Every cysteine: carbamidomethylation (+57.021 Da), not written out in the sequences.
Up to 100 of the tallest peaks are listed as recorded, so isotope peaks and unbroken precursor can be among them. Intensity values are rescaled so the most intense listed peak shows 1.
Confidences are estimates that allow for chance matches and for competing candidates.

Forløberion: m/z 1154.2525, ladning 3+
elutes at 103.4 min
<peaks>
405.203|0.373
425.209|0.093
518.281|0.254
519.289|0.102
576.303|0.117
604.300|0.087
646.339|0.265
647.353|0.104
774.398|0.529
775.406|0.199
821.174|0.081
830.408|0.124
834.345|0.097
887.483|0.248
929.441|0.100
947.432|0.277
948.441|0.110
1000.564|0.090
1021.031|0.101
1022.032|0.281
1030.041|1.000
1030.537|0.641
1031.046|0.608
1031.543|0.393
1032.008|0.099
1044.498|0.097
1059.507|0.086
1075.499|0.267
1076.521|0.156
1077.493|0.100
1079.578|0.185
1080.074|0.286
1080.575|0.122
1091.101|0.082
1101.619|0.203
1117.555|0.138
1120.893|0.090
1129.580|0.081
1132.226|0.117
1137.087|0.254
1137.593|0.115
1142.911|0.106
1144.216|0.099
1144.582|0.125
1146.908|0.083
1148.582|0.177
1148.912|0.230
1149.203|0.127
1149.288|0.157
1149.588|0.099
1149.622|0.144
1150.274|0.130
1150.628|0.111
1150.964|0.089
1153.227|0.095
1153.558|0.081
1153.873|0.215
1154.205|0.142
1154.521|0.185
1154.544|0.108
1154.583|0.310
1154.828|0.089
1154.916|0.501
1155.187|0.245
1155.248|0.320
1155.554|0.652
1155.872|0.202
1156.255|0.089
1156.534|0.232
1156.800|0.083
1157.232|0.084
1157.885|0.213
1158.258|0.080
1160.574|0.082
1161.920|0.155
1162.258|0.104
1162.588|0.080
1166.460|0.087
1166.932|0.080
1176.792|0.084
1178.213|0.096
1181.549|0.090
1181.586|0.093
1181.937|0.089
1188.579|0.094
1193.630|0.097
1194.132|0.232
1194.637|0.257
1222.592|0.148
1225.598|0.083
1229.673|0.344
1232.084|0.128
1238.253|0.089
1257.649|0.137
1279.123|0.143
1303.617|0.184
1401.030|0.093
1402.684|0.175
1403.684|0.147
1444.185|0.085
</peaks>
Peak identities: 1030.041 y17^2+, 1079.578 y18^2+, 1137.087 y19^2+, 1193.630 y20^2+, 1257.649 y21^2+, 604.300 b5, 834.345 b7, 947.432 b8, 1075.499 b9, 1188.579 b10, 1303.617 b11, 1402.684 b12, 1021.031 y17-H2O^2+, 929.441 b8-H2O, 576.303 a5, 1160.574 a10, 1148.582 precursor-NH3^3+, 948.441 b8 isotope, 1030.537 y17^2+ isotope, 1031.046 y17^2+ 2nd isotope, 1031.543 y17^2+ 3rd isotope, 1080.074 y18^2+ isotope, 1080.575 y18^2+ 2nd isotope, 1137.593 y19^2+ isotope, 1148.912 precursor-NH3^3+ isotope, 1194.132 y20^2+ isotope, 1194.637 y20^2+ 2nd isotope, 1403.684 b12 isotope
Candidates, best first:
* LFDDIDDIQLDVPNVYEQLQTLLKQLEDK [0.90]
Share of listed intensity explained: 37%
Backbone bonds with an ion: 7 of 28
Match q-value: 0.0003
Measured neutral mass: 3459.736 Da
Order not fixed by the main ion series: L1-I5, P13-K29

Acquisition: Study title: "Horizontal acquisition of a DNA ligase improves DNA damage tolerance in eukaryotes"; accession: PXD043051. The sample was taken from Adineta vaga. Conditions of this sample: material: whole animal soluble protein extract. Peptides were produced with trypsin as the protease. Instrument = timsTOF Pro.